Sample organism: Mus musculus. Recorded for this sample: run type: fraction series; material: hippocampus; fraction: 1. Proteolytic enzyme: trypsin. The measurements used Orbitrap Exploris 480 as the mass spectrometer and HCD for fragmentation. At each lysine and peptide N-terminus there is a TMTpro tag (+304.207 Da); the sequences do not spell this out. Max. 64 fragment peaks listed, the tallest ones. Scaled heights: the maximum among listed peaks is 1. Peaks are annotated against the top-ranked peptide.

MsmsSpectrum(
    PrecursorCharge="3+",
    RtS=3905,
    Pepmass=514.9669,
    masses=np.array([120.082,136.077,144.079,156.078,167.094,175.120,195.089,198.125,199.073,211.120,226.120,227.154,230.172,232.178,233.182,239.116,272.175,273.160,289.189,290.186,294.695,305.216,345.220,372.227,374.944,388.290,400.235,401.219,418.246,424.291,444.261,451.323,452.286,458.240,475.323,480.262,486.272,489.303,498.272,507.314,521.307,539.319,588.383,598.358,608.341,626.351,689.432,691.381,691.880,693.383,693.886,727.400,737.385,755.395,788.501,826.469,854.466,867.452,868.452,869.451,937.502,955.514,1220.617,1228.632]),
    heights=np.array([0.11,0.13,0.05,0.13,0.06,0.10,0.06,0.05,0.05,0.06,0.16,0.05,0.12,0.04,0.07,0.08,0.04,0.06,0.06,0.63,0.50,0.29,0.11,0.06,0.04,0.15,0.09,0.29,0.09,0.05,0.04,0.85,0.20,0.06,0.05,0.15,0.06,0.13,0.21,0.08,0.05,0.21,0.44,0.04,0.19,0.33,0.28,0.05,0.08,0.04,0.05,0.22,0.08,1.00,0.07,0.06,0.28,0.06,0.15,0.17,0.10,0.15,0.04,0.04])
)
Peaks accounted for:
b4+: 755.395
y1+: 451.323
y2++: 294.695
y2+: 588.383
b3+: 626.351
intact tag: 305.216
b5+: 854.466
y3+: 689.432
a4+: 727.400
b2+: 539.319
b1+: 452.286
b3-H2O+: 608.341
b6+: 955.514
immonium F: 120.082
y3++: 345.220
b6-H2O+: 937.502
internal TH: 239.116
b4-H2O+: 737.385
y4+: 788.501
a5+: 826.469
internal TH-CO: 211.120
b2-H2O+: 521.307
a1+: 424.291
a3+: 598.358
Suggested sequence: FSSEVTHK
How sure: 99%
Mods: only the fixed ones | Formula: C57[13C]14H113N13[15N]4O20 | Error: +5.8 ppm | Matched intensity: 59% | Backbone bonds with an ion: 7 of 7 | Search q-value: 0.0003 | Source protein: E3 ubiquitin-protein ligase UBR2 (Ubr2, Q6WKZ8) | Order not fixed by the main ion series: none